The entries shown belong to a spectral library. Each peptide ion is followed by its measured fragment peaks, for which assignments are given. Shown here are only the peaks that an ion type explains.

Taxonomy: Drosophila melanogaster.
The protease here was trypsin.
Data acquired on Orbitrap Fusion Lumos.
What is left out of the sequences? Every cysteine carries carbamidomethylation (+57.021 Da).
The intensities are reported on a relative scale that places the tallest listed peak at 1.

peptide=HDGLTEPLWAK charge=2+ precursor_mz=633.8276
129.100; 0.031 "y1-H2O+"
147.112; 0.029 "y1+"
159.091; 0.051 "W immonium"
218.151; 0.048 "y2+"
253.094; 0.093 "b2+"
404.229; 0.034 "y3+"
423.194; 0.032 "b4+"
614.357; 0.093 "y5+"
625.318; 0.047 "prec-NH3++"
653.295; 0.071 "b6+"
844.451; 0.058 "y7+"
863.429; 0.098 "b8+"
1014.558; 0.137 "y9+"
1129.572; 0.142 "y10+"
1266.648; 1.000 "prec+"
How sure: high, 99%

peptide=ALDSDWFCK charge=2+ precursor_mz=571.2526
120.080; 0.048 "F immonium"
147.112; 0.047 "y1+"
157.132; 0.394 "a2+"
185.128; 0.139 "b2+"
307.142; 0.144 "y2+"
640.289; 0.101 "y4+"
755.310; 0.157 "y5+"
842.337; 0.209 "y6+"
939.359; 0.107 "y7-H2O+"
957.371; 1.000 "y7+"
How sure: high, 99%

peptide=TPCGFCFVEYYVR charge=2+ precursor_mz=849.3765
171.112; 0.067 "a2+"
175.118; 0.057 "y1+"
199.107; 0.043 "b2+"
230.097; 0.028 "internal-PC-CO"
258.091; 0.043 "internal-PC"
274.189; 0.028 "y2+"
315.114; 0.028 "internal-PCG"
416.162; 0.047 "b4+"
437.251; 0.047 "y3+"
600.312; 0.115 "y4+"
729.357; 0.189 "y5+"
750.325; 0.079 "y11++"
828.420; 0.167 "y6+"
840.370; 0.043 "prec-H2O++"
975.484; 0.273 "y7+"
1135.522; 0.595 "y8+"
1282.574; 0.167 "y9+"
1339.608; 0.749 "y10+"
1499.643; 0.351 "y11+"
1596.694; 1.000 "y12+"
How sure: high, 99%